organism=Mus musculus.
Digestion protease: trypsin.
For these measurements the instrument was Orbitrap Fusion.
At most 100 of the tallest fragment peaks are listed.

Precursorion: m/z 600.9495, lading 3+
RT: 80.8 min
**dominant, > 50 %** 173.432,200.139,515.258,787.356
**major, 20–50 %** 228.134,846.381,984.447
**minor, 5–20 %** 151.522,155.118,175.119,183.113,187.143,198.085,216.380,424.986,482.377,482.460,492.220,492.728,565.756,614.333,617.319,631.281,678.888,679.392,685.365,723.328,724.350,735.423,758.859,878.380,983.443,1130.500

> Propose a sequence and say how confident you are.
NIGASVEFHC[Carboxymethyl]AVPNER - 99%

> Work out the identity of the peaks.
{"200.14": "a2+", "787.36": "y14++", "515.26": "y4+", "846.38": "y7+", "228.13": "b2+", "1130.50": "y9+", "983.44": "y8+", "723.33": "y12++", "175.12": "y1+", "614.33": "y5+", "492.22": "y8++", "685.37": "y6+", "565.76": "y9++"}

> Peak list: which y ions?
y1, y4, y5, y6, y7, y8, y9, y12 and y14.

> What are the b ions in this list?
b2.